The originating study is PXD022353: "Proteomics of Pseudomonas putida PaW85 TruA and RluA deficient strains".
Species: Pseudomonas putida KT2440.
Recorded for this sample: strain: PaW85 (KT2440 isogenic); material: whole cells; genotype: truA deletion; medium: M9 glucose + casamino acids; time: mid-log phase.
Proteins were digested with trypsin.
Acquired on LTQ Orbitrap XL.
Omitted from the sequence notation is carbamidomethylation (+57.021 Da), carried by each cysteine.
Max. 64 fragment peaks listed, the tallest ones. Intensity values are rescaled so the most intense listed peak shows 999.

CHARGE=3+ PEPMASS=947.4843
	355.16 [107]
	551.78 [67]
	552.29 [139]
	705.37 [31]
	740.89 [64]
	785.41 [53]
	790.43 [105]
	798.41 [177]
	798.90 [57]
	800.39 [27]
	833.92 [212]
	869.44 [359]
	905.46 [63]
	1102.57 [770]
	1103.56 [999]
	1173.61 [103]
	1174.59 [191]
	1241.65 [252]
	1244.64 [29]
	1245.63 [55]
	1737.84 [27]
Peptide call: AVKAEQSAKAEQPAADAAPTN[Deamidated]GALATTEK
Reliability: probable, 85%
PTMs: deamidation on N21
Elemental formula: C119H198N34O46
Error: +3.9 ppm
Intensity explained: 74%
Bonds covered: 9 of 28
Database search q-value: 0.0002
Species: Pseudomonas putida
Labelled peaks: 355.16 = int. EQP, 552.29 = y11²⁺, 705.37 = b14²⁺, 740.89 = b15²⁺, 785.41 = b8, 790.43 = y8, 798.41 = b16²⁺, 800.39 = y17²⁺, 833.92 = b17²⁺, 869.44 = b18²⁺, 905.46 = y9, 1103.56 = y11, 1174.59 = y12, 1241.65 = b12, 1245.63 = y13, 1737.84 = b18